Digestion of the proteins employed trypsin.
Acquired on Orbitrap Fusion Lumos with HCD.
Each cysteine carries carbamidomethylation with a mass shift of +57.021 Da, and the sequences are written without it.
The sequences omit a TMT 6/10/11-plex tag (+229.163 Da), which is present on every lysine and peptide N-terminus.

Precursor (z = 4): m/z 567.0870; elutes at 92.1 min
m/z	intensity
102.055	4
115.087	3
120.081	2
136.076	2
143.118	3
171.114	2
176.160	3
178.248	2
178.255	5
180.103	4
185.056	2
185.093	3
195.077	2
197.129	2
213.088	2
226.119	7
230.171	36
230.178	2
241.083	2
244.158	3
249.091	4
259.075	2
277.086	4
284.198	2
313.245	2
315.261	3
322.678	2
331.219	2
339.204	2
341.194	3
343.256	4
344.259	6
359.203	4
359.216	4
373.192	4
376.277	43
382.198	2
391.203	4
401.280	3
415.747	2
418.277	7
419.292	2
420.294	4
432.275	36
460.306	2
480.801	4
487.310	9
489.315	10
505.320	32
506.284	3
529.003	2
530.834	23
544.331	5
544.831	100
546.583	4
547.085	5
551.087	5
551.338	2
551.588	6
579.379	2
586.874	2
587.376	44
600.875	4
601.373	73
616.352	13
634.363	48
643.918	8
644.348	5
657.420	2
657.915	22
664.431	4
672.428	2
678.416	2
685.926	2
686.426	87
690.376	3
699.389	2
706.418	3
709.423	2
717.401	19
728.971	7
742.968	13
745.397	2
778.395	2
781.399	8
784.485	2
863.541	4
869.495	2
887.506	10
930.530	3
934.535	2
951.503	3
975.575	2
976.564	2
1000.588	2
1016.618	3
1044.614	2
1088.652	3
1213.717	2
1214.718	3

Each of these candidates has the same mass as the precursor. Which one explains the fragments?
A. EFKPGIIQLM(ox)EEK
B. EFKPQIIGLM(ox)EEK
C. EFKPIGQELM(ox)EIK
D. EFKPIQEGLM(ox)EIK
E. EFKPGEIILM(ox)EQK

Choose B, EFKPQIIGLM(ox)EEK.

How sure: almost certain
Ions assigned:
b5^2 544.831
b8^2 686.426
b6^2 601.373
y3 634.363
y1 376.277
tag ion 230.171
b3^2 432.275
y2 505.320
b7^2 657.915
y4-64 717.401
y3-18 616.352
b9^2 742.968
y6-64 887.506
y2-18 487.310
y4 781.399
internal-PQ 226.119
precursor-64^4 551.087
internal-M(ox)E 277.086
y4^2 391.203
b3 863.541
b1 359.216
y4-64^2 359.203
b4^2 480.801
imm E 102.055
internal-M(ox)E-28 249.091
b2 506.284
internal-IG-28 143.118
y6 951.503
b5 1088.652
y2-18^2 244.158
internal-PQI 339.204
internal-M(ox)E-18 259.075
a1 331.219
imm F 120.081
y7-64 1000.588
internal-IG 171.114
y4-18^2 382.198
precursor-64^4+i 551.338
internal-IIG 284.198